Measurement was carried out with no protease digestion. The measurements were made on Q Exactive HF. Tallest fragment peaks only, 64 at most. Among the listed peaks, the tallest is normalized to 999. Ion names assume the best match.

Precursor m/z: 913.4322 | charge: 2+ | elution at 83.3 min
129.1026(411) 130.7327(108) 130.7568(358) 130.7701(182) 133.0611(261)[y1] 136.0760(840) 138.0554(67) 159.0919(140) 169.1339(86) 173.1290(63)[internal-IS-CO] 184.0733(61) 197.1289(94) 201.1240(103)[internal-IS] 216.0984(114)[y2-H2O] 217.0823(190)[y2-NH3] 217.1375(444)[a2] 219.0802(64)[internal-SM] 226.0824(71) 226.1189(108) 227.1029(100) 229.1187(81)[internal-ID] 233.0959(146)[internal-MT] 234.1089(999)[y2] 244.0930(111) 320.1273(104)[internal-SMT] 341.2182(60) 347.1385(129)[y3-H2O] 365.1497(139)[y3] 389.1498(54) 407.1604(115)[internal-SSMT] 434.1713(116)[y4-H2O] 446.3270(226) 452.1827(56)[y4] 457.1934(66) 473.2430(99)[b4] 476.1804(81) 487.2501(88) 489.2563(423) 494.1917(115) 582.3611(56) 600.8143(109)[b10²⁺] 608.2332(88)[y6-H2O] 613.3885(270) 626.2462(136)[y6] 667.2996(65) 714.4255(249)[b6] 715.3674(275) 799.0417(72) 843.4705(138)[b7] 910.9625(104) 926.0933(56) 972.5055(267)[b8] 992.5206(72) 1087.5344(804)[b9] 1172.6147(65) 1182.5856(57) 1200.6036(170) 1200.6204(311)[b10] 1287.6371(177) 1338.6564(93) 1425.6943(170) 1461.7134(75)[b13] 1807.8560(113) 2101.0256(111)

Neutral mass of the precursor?
1824.850 Da, found by subtracting 1.00728 from the m/z and multiplying the difference by 2.

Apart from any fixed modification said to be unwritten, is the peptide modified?
No reportable modification.

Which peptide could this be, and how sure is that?
MIIDKLEEDISSSMTN
Chance of being right: 0.99

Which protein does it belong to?
Poly(rC)-binding protein 2 (PCBP2, Q15366), residues 74 to 89.

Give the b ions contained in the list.
b4, b6, b7, b8, b9, b10 and b13.

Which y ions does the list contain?
y1, y2, y3, y4 and y6.

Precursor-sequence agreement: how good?
The calculated m/z is 913.4315, so the error is +0.7 ppm.